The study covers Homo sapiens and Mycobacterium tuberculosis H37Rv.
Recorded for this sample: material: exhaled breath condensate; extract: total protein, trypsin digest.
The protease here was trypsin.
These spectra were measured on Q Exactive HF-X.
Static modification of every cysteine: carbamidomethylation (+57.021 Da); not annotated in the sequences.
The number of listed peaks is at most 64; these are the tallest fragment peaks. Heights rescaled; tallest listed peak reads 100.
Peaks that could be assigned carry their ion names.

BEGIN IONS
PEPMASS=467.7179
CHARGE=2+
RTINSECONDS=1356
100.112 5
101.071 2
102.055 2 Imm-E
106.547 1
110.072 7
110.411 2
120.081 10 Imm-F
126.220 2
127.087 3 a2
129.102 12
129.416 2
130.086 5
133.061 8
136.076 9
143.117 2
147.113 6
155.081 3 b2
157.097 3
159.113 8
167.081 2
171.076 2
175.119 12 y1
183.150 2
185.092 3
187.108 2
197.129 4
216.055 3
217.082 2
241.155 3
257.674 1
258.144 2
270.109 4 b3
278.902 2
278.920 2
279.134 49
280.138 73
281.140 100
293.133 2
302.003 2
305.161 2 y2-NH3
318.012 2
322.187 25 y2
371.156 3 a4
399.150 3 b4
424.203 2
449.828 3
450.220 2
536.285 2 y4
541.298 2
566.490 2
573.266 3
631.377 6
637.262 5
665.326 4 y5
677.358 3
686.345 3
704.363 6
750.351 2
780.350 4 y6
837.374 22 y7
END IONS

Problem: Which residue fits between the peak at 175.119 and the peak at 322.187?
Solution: The distance between the peaks is 147.068, which fits the residue mass of phenylalanine (F), 147.068.

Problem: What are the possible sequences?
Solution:
1. PGDEVDFR 99%

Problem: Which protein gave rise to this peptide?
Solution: Probable fatty acid synthase Fas (Fatty acid synthetase) (fas, P95029, Mycobacterium tuberculosis), residues 1289 to 1296.